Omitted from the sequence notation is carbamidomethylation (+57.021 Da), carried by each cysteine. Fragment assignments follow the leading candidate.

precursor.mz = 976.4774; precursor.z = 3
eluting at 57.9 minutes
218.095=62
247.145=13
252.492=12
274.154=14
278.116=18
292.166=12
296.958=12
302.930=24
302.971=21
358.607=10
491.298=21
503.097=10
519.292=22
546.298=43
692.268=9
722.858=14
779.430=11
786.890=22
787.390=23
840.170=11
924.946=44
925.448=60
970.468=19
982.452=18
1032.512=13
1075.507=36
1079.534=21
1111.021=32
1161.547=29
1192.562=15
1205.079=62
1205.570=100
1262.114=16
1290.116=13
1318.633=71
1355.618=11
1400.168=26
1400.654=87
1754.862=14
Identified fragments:
546.298 y5
722.858 y14++
786.890 y15++ +Q
924.946 y17++ +FE
982.452 y18++ +D
1075.507 y20++ +SV
1111.021 y21++ +A
1161.547 y22++ +T
1205.079 y23++ +S
1290.116 y25++ +GI
1318.633 y26++ +G
1400.168 y27++ +Y
292.166 b2 +KY
519.292 b5 +GGI
1079.534 b11
274.154 b2-H2O
491.298 a5
970.468 precursor-H2O+++
787.390 y15++ isotope
925.448 y17++ isotope
1205.570 y23++ isotope
Assignment: KYGGISTASVDFEQPTRDGLGSDNIGSR
Match confidence: 90%
Molecular formula: C123H195N37O46
Calculated mass: 2926.4057 Da
Share of listed intensity explained: 66%
Cleavages seen: 12 of 27
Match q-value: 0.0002
Protein match: RNA-binding protein 10 (RBM10, P98175)
Location: 837-864
Organism: Homo sapiens
Observed mass: 2926.410 Da

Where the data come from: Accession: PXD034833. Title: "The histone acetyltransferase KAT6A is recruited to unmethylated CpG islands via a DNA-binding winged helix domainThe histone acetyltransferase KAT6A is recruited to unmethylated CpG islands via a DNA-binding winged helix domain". The analysed material came from Homo sapiens. Conditions of this sample: strain: HEK293; material: cells; extract: FLAG immunoprecipitation. The digesting enzyme was trypsin. Fragmentation by HCD; spectra measured on Q Exactive HF.